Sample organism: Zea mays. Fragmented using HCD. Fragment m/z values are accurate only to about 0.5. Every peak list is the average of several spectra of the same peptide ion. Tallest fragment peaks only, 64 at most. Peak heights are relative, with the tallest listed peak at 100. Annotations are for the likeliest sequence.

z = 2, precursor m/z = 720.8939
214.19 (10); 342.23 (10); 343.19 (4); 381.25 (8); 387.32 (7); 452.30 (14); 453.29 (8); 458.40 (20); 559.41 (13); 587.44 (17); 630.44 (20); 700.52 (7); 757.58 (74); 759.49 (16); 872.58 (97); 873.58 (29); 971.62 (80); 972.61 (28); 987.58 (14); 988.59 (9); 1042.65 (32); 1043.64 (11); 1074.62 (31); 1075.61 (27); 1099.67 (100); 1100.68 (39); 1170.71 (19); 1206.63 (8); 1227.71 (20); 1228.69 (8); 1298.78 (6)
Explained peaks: 387.32 y3, 458.40 y4, 587.44 y5, 700.52 y6, 757.58 y7, 872.58 y8, 971.62 y9, 1042.65 y10, 1099.67 y11, 1170.71 y12, 1227.71 y13, 1298.78 y14, 214.19 b3, 342.23 b5, 381.25 b6-H2O, 452.30 b7-H2O, 873.58 y8 iso1, 972.61 y9 iso1, 1043.64 y10 iso1, 1100.68 y11 iso1, 1228.69 y13 iso1
Interpretation: AAAGAGAVDGLEAVLR
Reliability: high
Modifications: none
Molecular formula: C61H105N19O21
Monoisotopic mass: 1439.7732 Da
Bonds covered: 12 of 15
Stretches of unproven order: V14-R16